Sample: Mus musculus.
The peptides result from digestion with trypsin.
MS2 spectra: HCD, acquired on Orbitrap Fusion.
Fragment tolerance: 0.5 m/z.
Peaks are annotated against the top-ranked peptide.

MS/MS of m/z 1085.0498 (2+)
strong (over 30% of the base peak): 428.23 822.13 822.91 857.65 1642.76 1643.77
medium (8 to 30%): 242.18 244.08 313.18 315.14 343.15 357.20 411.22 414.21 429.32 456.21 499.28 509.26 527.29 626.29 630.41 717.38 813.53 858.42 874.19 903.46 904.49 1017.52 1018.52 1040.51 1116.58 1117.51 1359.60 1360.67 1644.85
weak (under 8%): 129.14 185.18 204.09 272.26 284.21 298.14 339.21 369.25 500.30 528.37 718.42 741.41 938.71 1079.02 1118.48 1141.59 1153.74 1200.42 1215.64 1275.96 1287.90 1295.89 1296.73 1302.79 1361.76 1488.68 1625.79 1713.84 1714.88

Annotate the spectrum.
630.41 → y6
717.38 → y7 +S
903.46 → y8 +W
1017.52 → y9 +N
1116.58 → y10 +V
1215.64 → y11 +V
1302.79 → y12 +S
1359.60 → y13 +G
1488.68 → y14 +E
1642.76 → y16 +PG
822.13 → y16++
1713.84 → y17 +A
857.65 → y17++
272.26 → b3 +VDG
343.15 → b4 +A
456.21 → b5 +L
527.29 → b6 +A
129.14 → y1-H2O
1625.79 → y16-NH3
509.26 → b6-H2O
244.08 → a3
315.14 → a4
499.28 → a6
428.23 → a5 or y4-NH3
528.37 → b6 iso1
718.42 → y7 iso1
1018.52 → y9 iso1
1117.51 → y10 iso1
1360.67 → y13 iso1
1643.77 → y16 iso1
1714.88 → y17 iso1

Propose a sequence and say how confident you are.
VDGALAPGEGSVVNWSGQGLQK
P(correct): 99%
Lower-ranked matches: none found